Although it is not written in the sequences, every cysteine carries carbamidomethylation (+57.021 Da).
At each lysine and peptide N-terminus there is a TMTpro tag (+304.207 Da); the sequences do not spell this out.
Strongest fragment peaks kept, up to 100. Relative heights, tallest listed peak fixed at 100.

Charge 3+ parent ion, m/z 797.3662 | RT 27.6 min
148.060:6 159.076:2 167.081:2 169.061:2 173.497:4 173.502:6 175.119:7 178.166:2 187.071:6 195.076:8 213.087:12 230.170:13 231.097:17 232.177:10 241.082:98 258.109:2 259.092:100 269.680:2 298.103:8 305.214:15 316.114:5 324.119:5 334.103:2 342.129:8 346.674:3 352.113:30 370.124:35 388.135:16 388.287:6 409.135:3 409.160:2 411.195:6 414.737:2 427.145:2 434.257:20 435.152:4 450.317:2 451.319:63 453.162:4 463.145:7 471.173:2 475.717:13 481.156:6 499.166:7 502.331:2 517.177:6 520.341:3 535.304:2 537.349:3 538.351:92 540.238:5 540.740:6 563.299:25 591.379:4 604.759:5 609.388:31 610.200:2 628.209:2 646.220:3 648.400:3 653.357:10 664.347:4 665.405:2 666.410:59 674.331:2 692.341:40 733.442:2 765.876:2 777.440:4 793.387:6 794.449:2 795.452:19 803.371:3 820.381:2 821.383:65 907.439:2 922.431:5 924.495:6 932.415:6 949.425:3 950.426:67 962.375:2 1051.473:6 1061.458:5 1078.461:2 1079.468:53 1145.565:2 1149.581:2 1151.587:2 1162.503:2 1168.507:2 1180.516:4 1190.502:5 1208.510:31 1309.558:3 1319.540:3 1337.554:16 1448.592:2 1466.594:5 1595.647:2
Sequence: EEEEEEEEEEEGASK [confident, 99%]
Modifications: only the fixed ones
Calculated monoisotopic mass: 2389.0789 Da
Precursor mass error: -0.9 ppm
Bond coverage: 14 of 14
Species: Rattus norvegicus
Neutral mass: 2389.077 Da
Peak identities: {"int AS": 159.076, "int EG-18": 169.061, "int EG": 187.071, "int EE-28": 231.097, "int EE-18": 241.082, "int EGA": 258.109, "int EE": 259.092, "y2^2": 269.680, "int EEG-18": 298.103, "tag ion": 305.214, "int EEG": 316.114, "int EEE-18": 370.124, "int EEE": 388.135, "b1": 434.257, "y1": 451.319, "int EEEE": 517.177, "y2-18": 520.341, "a2": 535.304, "y2": 538.351, "b2": 563.299, "y3-18": 591.379, "y3": 609.388, "y4-18": 648.400, "a3": 664.347, "y4": 666.410, "b3-18": 674.331, "b3": 692.341, "y5-18": 777.440, "a4": 793.387, "y5": 795.452, "b4-18": 803.371, "b4": 821.383, "a5": 922.431, "y6": 924.495, "b5-18": 932.415, "b5": 950.426, "a6": 1051.473, "b6-18": 1061.458, "b6": 1079.468, "a7": 1180.516, "b7-18": 1190.502, "b7": 1208.510, "a8": 1309.558, "b8-18": 1319.540, "b8": 1337.554, "b9-18": 1448.592, "b9": 1466.594, "b10": 1595.647}

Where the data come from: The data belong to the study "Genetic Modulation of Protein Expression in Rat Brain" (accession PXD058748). The origin of the sample is Rattus norvegicus. Sample details: material: whole brain. The proteins underwent trypsin digestion. Run on Orbitrap Fusion, fragmented with HCD.